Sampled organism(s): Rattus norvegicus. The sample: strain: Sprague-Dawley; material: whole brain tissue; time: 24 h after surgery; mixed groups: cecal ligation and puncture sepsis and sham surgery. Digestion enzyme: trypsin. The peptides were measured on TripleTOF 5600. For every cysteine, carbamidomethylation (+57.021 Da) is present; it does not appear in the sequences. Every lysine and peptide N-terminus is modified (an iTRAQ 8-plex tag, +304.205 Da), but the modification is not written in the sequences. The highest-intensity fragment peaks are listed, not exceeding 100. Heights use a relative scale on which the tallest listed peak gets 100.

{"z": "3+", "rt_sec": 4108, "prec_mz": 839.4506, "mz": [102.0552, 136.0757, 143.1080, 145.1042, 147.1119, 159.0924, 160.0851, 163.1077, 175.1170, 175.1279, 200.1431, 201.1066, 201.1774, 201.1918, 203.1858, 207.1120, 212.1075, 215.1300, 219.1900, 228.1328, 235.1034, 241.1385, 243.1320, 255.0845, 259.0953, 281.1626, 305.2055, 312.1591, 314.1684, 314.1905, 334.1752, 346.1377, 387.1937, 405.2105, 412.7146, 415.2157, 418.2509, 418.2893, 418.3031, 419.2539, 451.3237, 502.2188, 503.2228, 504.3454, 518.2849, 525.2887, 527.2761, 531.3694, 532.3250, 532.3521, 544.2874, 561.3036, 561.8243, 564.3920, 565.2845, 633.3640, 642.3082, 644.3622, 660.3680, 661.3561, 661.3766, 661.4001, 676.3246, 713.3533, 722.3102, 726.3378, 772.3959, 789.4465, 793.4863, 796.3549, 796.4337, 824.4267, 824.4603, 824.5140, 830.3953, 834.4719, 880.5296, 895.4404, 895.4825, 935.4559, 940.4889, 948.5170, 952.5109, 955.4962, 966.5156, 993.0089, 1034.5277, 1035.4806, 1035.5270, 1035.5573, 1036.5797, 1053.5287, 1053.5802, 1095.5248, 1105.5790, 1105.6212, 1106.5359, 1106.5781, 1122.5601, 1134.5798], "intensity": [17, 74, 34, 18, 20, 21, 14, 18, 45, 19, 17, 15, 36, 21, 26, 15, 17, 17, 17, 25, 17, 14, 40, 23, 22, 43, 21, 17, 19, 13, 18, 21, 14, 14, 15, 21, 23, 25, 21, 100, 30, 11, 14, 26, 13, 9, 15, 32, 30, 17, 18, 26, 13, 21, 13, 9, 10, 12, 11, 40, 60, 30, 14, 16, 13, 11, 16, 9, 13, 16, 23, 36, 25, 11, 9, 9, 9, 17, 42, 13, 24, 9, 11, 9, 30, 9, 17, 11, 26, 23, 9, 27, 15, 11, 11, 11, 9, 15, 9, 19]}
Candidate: NIEYAASVLEAVYIDETRR
Conf.: 0.99
Competing matches: none
Modified residues: only the fixed ones | Elemental formula: C104[13C]7H178N29[15N]O36 | Theoretical neutral mass: 2515.3225 Da | Mass error: +3.0 ppm | Bond coverage: 9 of 18 | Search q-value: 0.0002 | Observed mass: 2515.330 Da
Fragment matches:
mz,ion
102.0552,immonium E
136.0757,immonium Y
175.1170,y1+
281.1626,y4++
314.1684,internal-LEA
314.1905,y2-NH3+
334.1752,internal-AVY
419.2539,b1+
504.3454,a2+
544.2874,y4-NH3+
561.3036,y4+
644.3622,b3-NH3+
661.3766,b3+
676.3246,y5+
772.3959,y6-NH3+
824.4603,b4+
895.4825,b5+
935.4559,y7-NH3+
948.5170,b6-H2O+
966.5156,b6+
993.0089,y17++
1034.5277,y8-NH3+
1035.5270,b7-H2O+
1105.5790,y9-NH3+
1106.5781,y9-NH3+ 13C